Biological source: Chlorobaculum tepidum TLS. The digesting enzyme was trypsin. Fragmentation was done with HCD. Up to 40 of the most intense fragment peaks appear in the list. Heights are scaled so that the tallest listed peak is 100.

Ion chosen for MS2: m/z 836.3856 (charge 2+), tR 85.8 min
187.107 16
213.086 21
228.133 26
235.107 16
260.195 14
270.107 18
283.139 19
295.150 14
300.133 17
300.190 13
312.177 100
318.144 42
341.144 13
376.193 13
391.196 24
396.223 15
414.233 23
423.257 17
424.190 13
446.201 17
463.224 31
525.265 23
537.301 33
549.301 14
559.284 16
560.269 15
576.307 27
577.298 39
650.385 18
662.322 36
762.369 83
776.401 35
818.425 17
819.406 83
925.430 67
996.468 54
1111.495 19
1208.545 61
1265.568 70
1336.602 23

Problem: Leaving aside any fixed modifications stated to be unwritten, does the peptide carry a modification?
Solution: No modifications to list.

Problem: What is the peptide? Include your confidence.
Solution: FSTAGPDAYGEISGSGR
Confidence: 99%

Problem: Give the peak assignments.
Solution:
213.086: internal PD
235.107: b2
270.107: internal GPD
318.144: b3-H2O
341.144: internal AGPD
376.193: y4
446.201: b5-H2O
463.224: y5
559.284: y6-NH3
576.307: y6
762.369: y8
925.430: y9
996.468: y10
1111.495: y11
1208.545: y12
1265.568: y13
1336.602: y14

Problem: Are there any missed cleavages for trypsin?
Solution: It has none.

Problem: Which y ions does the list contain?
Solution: y4, y5, y6, y8, y9, y10, y11, y12, y13 and y14.

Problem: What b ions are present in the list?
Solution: b2.